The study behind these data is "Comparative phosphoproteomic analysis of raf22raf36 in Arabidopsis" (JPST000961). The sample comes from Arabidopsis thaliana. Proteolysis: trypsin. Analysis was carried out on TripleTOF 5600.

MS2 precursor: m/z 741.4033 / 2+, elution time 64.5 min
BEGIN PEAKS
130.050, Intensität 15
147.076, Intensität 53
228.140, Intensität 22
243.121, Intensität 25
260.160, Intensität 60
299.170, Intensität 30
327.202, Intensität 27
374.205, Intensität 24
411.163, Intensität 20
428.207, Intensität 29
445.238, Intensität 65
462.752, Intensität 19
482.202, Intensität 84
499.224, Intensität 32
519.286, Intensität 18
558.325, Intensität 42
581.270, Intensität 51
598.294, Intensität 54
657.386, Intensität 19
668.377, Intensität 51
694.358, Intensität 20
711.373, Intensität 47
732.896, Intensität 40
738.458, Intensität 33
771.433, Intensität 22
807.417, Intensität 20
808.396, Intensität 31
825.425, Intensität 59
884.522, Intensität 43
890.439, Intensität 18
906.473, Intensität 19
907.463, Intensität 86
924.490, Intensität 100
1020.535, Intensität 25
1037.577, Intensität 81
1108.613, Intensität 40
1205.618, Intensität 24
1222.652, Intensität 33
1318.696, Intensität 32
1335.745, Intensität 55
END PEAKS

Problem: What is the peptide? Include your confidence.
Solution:
* QNANAVLNVIANLQ (confidence 99%)

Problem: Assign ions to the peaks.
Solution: 147.076 -> y1; 260.160 -> y2; 374.205 -> y3; 445.238 -> y4; 558.325 -> y5; 657.386 -> y6; 771.433 -> y7; 884.522 -> y8; 499.224 -> b5; 598.294 -> b6; 711.373 -> b7; 825.425 -> b8; 924.490 -> b9; 1037.577 -> b10; 1108.613 -> b11; 1222.652 -> b12; 1335.745 -> b13; 130.050 -> y1-NH3; 428.207 -> y4-NH3; 411.163 -> b4-NH3; 482.202 -> b5-NH3; 581.270 -> b6-NH3; 694.358 -> b7-NH3; 807.417 -> b8-H2O; 808.396 -> b8-NH3; 906.473 -> b9-H2O; 907.463 -> b9-NH3; 1020.535 -> b10-NH3; 1205.618 -> b12-NH3; 1318.696 -> b13-NH3; 732.896 -> parent-NH3++; 299.170 -> int IAN; 327.202 -> int VLN

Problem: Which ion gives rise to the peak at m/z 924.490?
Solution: At m/z 924.490: b9, corresponding to the first 9 residues (QNANAVLNV), charge 1+.

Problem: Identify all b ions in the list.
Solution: b5, b6, b7, b8, b9, b10, b11, b12 and b13.

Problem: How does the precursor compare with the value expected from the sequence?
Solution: Theoretical m/z = 741.4072, thus error = -5.2 ppm.